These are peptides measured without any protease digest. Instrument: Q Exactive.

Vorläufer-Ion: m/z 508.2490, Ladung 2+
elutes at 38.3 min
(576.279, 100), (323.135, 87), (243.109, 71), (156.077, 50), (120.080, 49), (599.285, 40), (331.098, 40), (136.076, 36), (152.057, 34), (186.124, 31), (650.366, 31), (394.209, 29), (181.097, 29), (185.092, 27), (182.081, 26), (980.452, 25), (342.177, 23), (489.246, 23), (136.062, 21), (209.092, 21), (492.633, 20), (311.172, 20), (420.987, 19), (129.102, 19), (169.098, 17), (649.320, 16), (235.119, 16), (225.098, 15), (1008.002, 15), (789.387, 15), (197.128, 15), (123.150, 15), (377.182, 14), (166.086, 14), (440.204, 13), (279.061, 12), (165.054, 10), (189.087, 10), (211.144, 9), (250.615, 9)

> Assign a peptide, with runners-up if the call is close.
EPNVSFVSH (0.99)

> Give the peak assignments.
156.077 (y1) | 243.109 (y2) | 342.177 (y3) | 489.246 (y4) | 576.279 (y5) | 789.387 (y7) | 225.098 (y2-H2O) | 209.092 (b2-H2O) | 323.135 (b3-H2O) | 311.172 (int(PNV)) | 120.080 (immonium F)

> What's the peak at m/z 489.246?
m/z 489.246 is identified as y4, representing the last 4 residues (FVSH), charge 1+.

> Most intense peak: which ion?
For m/z 576.279, the assignment is y5: the last 5 residues (SFVSH), charge 1+.

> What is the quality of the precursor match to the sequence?
Calc. m/z 508.2458, error +6.3 ppm.